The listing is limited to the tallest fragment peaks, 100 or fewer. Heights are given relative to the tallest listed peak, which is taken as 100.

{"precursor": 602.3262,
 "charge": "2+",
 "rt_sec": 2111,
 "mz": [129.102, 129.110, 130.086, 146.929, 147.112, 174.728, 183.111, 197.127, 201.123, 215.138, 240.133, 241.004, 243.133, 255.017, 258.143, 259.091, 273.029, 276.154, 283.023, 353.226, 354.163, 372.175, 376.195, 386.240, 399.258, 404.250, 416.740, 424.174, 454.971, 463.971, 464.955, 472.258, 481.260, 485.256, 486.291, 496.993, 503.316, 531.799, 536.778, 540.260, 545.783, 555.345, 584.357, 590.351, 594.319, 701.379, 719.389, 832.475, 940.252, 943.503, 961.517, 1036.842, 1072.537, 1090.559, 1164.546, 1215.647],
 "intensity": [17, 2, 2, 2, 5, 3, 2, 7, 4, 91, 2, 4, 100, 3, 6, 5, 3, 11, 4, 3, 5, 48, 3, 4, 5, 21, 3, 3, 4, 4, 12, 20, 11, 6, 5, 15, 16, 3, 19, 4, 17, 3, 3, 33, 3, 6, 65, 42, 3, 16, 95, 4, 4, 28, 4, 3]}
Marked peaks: 243.13: b_2, 961.52: y_8, 215.14: a_2, 719.39: y_6, 372.18: b_3, 832.48: y_7, 590.35: y_5, 1090.56: y_9, 404.25: y_3, 472.26: y_8-H2O(2+), 536.78: y_9-H2O(2+), 545.78: y_9(2+), 129.10: y_1-H2O, 503.32: y_4, 943.50: y_8-H2O, 276.15: y_2, 481.26: y_8(2+), 701.38: y_6-H2O, 258.14: y_2-H2O, 485.26: b_4, 486.29: y_4-NH3, 147.11: y_1, 259.09: internal-EE, 354.16: b_3-H2O, 386.24: y_3-H2O, 416.74: y_7(2+), 130.09: y_1-NH3
Leading candidate: LEEIESVKEK
Confidence: very high
Alternatives: -
PTMs: none | Monoisotopic mass: 1202.6394 Da | Mass error: -1.3 ppm | Explained intensity: 86% | Bond coverage: 9 of 9 | Observed mass: 1202.638 Da

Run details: Biological source: Homo sapiens. The experiment used HCD for fragmentation.